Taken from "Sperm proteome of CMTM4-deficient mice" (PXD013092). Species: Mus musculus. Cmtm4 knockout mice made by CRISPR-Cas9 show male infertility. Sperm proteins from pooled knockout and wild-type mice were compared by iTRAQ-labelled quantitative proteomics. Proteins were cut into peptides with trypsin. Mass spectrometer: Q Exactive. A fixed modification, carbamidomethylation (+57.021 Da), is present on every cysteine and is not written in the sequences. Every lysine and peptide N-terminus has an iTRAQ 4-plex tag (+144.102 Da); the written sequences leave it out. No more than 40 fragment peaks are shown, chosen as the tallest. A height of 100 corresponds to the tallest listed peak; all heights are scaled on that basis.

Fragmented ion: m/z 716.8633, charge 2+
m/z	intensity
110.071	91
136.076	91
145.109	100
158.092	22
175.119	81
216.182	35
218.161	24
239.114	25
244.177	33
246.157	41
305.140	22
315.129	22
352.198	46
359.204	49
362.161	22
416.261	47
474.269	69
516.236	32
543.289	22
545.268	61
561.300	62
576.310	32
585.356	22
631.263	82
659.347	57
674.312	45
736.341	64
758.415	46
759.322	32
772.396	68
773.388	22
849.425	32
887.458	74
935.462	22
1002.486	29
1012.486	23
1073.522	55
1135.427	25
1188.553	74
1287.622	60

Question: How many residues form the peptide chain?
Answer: 11 residues long.

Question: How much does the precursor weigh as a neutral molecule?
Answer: 1431.712 Da. Working: subtract the proton mass 1.00728 from the m/z, then multiply by 2.

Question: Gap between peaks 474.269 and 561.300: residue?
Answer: The separation is 87.031, consistent with serine (S) at residue mass 87.032.

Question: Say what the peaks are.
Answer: 246.157 = b1 +T; 474.269 = b3 +ID; 561.300 = b4 +S; 772.396 = b6 +PN; 935.462 = b7 +Y; 352.198 = y3-18; 543.289 = b4-18; 218.161 = a1; 110.071 = Imm-H; 136.076 = Imm-Y; 145.109 = tag ion

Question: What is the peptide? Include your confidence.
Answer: TIDSPNYQHTL [near certain]

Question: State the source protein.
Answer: Piercer of microtubule wall 2 protein (Pierce2, V9GXK1), residues 112 to 122.

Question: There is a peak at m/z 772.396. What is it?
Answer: m/z 772.396 represents b6, namely the first 6 residues (TIDSPN), charge 1+.

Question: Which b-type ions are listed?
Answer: b1, b3, b4, b6 and b7.

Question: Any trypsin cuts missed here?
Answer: No missed cleavages.